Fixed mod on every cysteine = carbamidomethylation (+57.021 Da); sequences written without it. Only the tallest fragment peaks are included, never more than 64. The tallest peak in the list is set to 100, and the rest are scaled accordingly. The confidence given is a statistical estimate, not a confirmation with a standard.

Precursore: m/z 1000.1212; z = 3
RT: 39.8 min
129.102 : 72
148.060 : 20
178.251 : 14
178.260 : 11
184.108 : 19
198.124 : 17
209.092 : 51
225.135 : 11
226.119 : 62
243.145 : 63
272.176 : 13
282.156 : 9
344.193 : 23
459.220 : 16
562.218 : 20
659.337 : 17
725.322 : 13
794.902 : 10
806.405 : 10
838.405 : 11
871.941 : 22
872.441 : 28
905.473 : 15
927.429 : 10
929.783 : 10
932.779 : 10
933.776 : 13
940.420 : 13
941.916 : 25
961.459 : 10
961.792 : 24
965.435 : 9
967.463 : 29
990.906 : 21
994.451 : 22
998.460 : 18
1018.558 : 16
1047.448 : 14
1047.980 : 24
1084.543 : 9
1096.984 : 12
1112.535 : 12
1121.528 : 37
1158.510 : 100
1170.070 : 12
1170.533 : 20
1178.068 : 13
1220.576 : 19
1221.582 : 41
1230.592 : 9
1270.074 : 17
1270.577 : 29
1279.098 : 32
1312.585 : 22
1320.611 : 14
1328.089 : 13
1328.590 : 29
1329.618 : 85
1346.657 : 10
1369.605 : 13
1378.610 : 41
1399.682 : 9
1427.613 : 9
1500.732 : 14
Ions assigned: 1158.510 is y10 | 1329.618 is y24-H3PO4++ | 243.145 is b2 | 226.119 is b2-NH3 | 1378.610 is y24++ | 1221.582 is y22-H3PO4++ | 1121.528 is y20-H3PO4++ | 1279.098 is y23-H3PO4++ | 967.463 is precursor-H3PO4+++ | 1270.577 is y22++ | 1328.590 is y23++ isotope | 872.441 is b16-H3PO4++ isotope | 941.916 is y17-H3PO4++ | 344.193 is b3 | 871.941 is b16-H3PO4++ | 1312.585 is y12-H3PO4 | 994.451 is precursor-NH3+++ | 990.906 is y17++ | 148.060 is y1 | 562.218 is y5 | 998.460 is y18-H3PO4++ | 659.337 is b6 | 459.220 is b4 | 1018.558 is b9 | 905.473 is b8 | 1047.448 is y18++ | 1178.068 is y21-H3PO4++ | 1369.605 is y24-H2O++ | 1328.089 is y23++ | 1096.984 is y19++ | 225.135 is b2-H2O | 806.405 is b7 | 794.902 is b14++ | 1427.613 is y13-H3PO4
Candidates: {"NKTDSLFVLPSRDDAT[Phospho]PVRDEPMDAE": "very high"}
Molecular formula: C123H197N34O49PS; Calculated mass: 2997.3427 Da; Precursor mass error: -0.3 ppm; Cleavages seen: 11 of 25; Protein match: E3 ubiquitin-protein ligase RBBP6 (RBBP6, Q7Z6E9); Species: Homo sapiens; Precursor neutral mass: 2997.342 Da; Order not fixed by the main ion series: N1-K2, S5-L6, P10-D14, A15-T16, P17-E21, P22-A25

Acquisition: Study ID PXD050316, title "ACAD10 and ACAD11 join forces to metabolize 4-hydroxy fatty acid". Sample from Homo sapiens. Recorded for this sample: material: cell lysate affinity pull-down; extract: anti-HA pull-down. Proteins were cut into peptides with Glu-C. Instrument and fragmentation method: Orbitrap Fusion Lumos, HCD.